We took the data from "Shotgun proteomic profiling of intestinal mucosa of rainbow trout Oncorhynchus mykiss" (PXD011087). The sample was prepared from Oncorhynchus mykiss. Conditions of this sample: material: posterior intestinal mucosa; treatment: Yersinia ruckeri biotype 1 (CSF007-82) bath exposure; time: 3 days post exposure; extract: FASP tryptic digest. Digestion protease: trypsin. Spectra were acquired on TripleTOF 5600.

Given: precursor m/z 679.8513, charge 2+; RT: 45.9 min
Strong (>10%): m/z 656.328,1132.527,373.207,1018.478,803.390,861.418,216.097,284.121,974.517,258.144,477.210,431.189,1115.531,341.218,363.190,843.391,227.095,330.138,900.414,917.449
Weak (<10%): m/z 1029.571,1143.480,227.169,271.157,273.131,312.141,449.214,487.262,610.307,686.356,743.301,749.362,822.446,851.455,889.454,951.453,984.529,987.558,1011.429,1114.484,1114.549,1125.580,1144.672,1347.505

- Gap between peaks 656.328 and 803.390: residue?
  A residue mass of 147.068, that of phenylalanine (F), matches the observed gap of 147.062.

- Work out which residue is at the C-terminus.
  Lysine, K.

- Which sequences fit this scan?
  {"LINTNFPADPEK": "high"}

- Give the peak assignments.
  int(NT) = 216.097, y2-H2O = 258.144, int(NTN) = 330.138, b3 = 341.218, y3 = 373.207, int(FPAD) = 431.189, int(NTNF) = 477.210, y6 = 656.328, b6-NH3 = 686.356, y7 = 803.390, y8-NH3 = 900.414, y8 = 917.449, y9 = 1018.478, y10 = 1132.527

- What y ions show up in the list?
  y3, y6, y7, y8, y9 and y10.